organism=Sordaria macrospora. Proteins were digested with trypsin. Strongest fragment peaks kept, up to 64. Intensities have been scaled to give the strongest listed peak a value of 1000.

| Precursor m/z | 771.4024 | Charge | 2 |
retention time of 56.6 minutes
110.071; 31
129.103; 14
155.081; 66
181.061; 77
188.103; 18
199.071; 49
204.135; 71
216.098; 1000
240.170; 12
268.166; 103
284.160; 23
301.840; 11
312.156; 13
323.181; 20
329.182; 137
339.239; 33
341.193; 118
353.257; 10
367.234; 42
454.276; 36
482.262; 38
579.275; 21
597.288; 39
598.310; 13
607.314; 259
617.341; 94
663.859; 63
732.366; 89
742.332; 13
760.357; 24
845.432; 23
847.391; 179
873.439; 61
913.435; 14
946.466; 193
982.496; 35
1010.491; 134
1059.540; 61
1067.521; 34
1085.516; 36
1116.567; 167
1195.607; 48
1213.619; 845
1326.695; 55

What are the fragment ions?
b2 = 216.098 | y11 = 1213.619 | y11++ = 607.314 | y8 = 946.466 | y7 = 847.391 | y10 = 1116.567 | b3 = 329.182 | y3 = 341.193 | internal LPG = 268.166 | y5 = 617.341 | y6 = 732.366 | y2 = 204.135 | internal PG = 155.081 | y12++ = 663.859 | y9 = 1059.540 | y12 = 1326.695 | b2-NH3 = 199.071 | y11-H2O = 1195.607 | internal PGLV = 367.234 | internal PGLVDD = 597.288 | internal PGLVD = 482.262 | y4 = 454.276 | H immonium = 110.071 | y3-H2O = 323.181 | a2 = 188.103 | y1-H2O = 129.103 | y11-H2O++ = 598.310 | b3-NH3 = 312.156

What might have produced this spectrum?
{"SQLPGLVDDYLHGK": "high, 99%"}

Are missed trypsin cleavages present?
It has none.

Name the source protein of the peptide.
S-(hydroxymethyl)glutathione dehydrogenase (SMACR_06557, A0A8S8ZYN4), residues 331 to 344.